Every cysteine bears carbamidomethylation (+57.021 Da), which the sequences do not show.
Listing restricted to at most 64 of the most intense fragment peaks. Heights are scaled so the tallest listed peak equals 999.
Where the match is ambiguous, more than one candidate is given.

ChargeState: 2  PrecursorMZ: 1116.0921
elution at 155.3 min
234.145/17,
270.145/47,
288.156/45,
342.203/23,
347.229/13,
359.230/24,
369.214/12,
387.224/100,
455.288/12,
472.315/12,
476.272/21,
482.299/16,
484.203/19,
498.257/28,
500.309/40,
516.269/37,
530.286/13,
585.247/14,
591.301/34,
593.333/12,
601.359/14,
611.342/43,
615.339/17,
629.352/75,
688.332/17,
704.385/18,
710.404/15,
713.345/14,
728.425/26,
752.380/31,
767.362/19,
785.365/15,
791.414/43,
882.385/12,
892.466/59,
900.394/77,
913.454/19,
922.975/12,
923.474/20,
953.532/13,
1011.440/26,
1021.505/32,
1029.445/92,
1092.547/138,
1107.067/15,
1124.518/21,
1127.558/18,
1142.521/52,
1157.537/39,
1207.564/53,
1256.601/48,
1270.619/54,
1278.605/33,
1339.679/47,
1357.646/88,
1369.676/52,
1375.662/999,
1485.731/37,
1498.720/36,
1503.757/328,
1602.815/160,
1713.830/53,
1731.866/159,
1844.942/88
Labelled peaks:
234.145  y2 +SK
347.229  y3 +I
476.272  y4 +E
591.301  y5 +D
704.385  y6 +L
791.414  y7 +S
892.466  y8 +T
1021.505  y9 +E
1092.547  y10 +A
1207.564  y11 +D
1278.605  y12 +A
1375.662  y13 +P
688.332  y13(2+)
1503.757  y14 +K
752.380  y14(2+)
1602.815  y15 +V
1731.866  y16 +E
1844.942  y17 +I
922.975  y17(2+)
288.156  b3 +SSL
387.224  b4 +V
500.309  b5 +I
629.352  b6 +E
728.425  b7 +V
1357.646  y13-H2O
1485.731  y14-H2O
270.145  b3-H2O
369.214  b4-H2O
482.299  b5-H2O
611.342  b6-H2O
710.404  b7-H2O
359.230  a4
472.315  a5
601.359  a6
342.203  int(VIE)
455.288  int(LVIE)
484.203  int(PADAE)
923.474  y17(2+) iso1
Proposed peptides: {"SSLVIEVKPADAETSLDEISK": 0.99}
Chemical formula: C96H163N23O37
Theoretical neutral mass: 2230.1580 Da
Intensity explained: 78%
Residues the ladder does not order: S1-L3, S20-K21

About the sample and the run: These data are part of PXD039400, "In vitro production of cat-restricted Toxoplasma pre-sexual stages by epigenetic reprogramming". Organisms in this study: Homo sapiens and Toxoplasma gondii RH. Protein digestion was performed with trypsin. Tandem mass spectra were obtained on Q Exactive HF.